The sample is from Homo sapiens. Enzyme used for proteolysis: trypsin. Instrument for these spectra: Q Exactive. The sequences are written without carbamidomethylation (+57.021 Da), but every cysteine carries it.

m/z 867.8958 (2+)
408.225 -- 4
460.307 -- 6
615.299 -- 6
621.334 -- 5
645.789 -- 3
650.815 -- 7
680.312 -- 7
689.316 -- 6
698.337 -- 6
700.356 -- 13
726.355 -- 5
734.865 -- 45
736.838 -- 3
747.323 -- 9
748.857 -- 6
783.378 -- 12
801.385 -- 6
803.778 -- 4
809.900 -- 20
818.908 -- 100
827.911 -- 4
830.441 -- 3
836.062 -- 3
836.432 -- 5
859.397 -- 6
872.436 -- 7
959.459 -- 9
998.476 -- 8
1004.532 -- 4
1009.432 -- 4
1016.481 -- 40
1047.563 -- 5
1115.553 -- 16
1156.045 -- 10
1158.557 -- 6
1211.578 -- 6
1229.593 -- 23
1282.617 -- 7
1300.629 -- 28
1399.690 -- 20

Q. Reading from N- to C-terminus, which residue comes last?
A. Lysine [K].

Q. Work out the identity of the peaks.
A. [(460.31, "y4+"), (872.44, "y7+"), (959.46, "y8+"), (1016.48, "y9+"), (1115.55, "y10+"), (1229.59, "y11+"), (615.30, "y11++"), (1300.63, "y12+"), (650.82, "y12++"), (1399.69, "y13+"), (700.36, "y13++"), (998.48, "y9-H2O+"), (1211.58, "y11-H2O+"), (1282.62, "y12-H2O+"), (734.87, "y14-H3PO4++"), (783.38, "y15-H3PO4++"), (408.23, "b5-H3PO4+"), (621.33, "b7-H3PO4+"), (645.79, "b13-H3PO4++"), (689.32, "b14-H3PO4++"), (818.91, "precursor-H3PO4++"), (859.40, "precursor-NH3++")]

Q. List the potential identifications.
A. APS(ph)VANVGSHCDLSLK [firm]

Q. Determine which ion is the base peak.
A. m/z 818.908, ion precursor-H3PO4++, the whole peptide after loss of phosphoric acid.

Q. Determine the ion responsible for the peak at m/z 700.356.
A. m/z 700.356 is y13++: the last 13 residues (VANVGSHCDLSLK), charge 2+.

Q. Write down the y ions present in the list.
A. y4, y7, y8, y9, y10, y11, y12 and y13.